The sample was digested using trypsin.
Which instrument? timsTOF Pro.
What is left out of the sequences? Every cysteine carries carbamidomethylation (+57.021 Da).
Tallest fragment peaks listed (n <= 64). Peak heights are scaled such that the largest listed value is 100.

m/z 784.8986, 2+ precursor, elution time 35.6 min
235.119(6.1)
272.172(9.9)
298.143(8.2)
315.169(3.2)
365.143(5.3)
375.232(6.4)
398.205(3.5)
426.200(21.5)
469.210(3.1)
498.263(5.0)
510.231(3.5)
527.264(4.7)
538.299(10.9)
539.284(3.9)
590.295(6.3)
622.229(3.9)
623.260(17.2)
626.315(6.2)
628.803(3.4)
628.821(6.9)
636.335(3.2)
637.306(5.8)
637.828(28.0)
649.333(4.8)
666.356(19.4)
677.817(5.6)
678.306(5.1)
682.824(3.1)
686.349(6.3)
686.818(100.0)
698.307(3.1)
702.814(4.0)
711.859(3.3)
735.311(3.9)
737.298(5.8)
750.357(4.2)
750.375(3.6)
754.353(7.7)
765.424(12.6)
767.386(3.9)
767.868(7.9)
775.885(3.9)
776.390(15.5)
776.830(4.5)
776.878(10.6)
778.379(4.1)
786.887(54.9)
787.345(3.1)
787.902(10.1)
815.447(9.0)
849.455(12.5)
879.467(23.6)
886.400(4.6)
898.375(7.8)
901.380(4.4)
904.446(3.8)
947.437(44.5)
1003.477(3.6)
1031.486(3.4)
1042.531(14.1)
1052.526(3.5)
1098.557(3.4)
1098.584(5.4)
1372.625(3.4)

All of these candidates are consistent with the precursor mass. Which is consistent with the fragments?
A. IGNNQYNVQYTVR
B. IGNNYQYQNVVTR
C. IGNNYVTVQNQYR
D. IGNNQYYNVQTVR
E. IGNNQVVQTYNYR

Answer: A

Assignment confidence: high, 99%
Fragment ions:
- 375.23: y3
- 510.23: b5-NH3
- 538.30: y4
- 649.33: y5-NH3
- 666.36: y5
- 765.42: y6
- 775.89: prec-H2O++
- 879.47: y7
- 886.40: b8-NH3
- 1031.49: b9
- 1042.53: y8